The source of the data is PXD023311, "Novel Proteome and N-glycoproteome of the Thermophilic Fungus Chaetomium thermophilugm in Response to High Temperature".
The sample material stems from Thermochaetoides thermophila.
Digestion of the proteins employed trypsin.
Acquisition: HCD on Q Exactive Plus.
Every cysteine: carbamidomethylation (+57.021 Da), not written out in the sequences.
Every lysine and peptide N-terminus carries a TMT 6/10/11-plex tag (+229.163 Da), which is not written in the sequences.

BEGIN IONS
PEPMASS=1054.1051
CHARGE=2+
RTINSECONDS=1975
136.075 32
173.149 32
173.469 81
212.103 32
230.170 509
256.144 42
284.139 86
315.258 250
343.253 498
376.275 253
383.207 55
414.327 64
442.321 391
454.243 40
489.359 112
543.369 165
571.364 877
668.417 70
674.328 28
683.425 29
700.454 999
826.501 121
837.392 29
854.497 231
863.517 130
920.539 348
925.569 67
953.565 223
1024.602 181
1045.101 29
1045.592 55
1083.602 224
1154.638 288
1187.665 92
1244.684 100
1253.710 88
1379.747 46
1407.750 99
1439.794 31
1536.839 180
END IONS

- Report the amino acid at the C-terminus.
  K, lysine.

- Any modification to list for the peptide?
  Modifications to report: none.

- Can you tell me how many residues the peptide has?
  The peptide is 14 residues long.

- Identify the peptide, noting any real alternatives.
  IVEPWVAYGYPNLK, 0.99

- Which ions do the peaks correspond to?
  y4 700.454, b3 571.364, cleaved tag 230.170, b1 343.253, b2 442.321, y6 920.539, y8 1154.638, y1 376.275, a1 315.258, b5 854.497, y7 1083.602, b6 953.565, b7 1024.602, y11 1536.839, a3 543.369, y5 863.517, a5 826.501, y2 489.359, b9 1244.684, b10 1407.750, b8 1187.665, y9 1253.710, internal PW 284.139, b4 668.417, a6 925.569, a2 414.327, internal PWV 383.207, precursor-NH3 2+ 1045.592, a10 1379.747, internal PW-CO 256.144, internal PWVA 454.243, internal PN 212.103, Imm-Y 136.075, y10 1439.794, precursor-H2O 2+ 1045.101, y4-NH3 683.425, internal PWVAYG 674.328

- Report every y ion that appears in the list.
  y1, y2, y4, y5, y6, y7, y8, y9, y10 and y11.

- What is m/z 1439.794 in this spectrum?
  Peak m/z 1439.794 -> y10: the last 10 residues (WVAYGYPNLK), charge 1+.